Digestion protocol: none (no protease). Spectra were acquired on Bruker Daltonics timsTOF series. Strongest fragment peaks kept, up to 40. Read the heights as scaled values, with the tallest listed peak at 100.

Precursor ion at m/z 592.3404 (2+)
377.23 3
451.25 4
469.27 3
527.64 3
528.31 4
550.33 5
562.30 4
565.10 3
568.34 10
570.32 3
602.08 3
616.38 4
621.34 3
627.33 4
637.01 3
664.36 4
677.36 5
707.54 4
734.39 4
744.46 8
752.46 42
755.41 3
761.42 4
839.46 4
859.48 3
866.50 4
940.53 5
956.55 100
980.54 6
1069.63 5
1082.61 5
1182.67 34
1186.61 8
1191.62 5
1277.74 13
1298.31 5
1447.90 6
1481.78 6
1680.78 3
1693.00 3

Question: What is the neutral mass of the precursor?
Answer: It comes to 1182.666 Da, via (m/z − 1.00728) × 2.

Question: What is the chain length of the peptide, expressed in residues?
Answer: Number of residues: 10.

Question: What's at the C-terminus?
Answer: W = tryptophan.

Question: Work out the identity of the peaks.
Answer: 616.38: y5, 744.46: y6 +K, 859.48: y7 +D, 956.55: y8 +P, 1069.63: y9 +I, 866.50: b8, 469.27: int(PDKK), 568.34: int(PDKKV)

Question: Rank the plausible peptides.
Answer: NIPDKKVALW
Match probability: 99%
Runners-up: none close